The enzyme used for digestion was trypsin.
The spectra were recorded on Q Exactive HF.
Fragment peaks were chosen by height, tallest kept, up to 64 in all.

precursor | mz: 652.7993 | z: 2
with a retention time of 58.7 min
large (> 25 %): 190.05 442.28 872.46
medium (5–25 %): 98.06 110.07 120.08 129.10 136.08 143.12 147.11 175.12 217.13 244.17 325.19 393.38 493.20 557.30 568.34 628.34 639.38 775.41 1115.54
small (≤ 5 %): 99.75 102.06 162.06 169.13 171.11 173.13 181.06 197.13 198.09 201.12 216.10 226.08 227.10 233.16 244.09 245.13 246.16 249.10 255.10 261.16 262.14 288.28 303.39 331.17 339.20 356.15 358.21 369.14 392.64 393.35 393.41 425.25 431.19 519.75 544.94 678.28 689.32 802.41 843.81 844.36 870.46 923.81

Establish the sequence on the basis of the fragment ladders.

Taking the precursor at m/z 652.7993 with its charge of 2+, we get a neutral mass of 1303.584 Da.

y series read C-terminus first; origin at water plus a proton (19.018):
y1 175.12: +156.10 = R
y2 246.16: +71.04 = A
y4 442.28: +196.12 = possibly P + V
y5 557.30: +115.02 = D
y6 628.34: +71.04 = A
y7 775.41: +147.07 = F
y8 872.46: +97.05 = P
y10 1115.54: +243.08 = possibly D + Q, or E + N
Last y -> MH+ (whole peptide): 189.05 = M(+15.99) with the terminal +42.01

The steps fix (ac)-M(ox)[gap 243.08]PFAD[gap 196.12]AR, where a mass stands for residues that they leave open.

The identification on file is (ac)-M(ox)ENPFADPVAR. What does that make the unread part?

EN weighs 243.086, for the gap of 243.08.
PV weighs 196.121, for the gap of 196.12.
The peptide's calculated mass is 1303.587 Da.

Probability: 0.99
Peak assignments:
175.12	y1
246.16	y2
442.28	y4
557.30	y5
628.34	y6
775.41	y7
872.46	y8
1115.54	y10
190.05	b1
425.25	y4-NH3
255.10	b2-CH4SO
369.14	b3-CH4SO
162.06	a1
143.12	int VA-CO
169.13	int PV-CO
171.11	int VA
197.13	int PV
216.10	int EN-CO
217.13	int PF-CO
226.08	int EN-H2O
244.09	int EN
245.13	int PF
431.19	int PFAD
102.06	immonium E
120.08	immonium F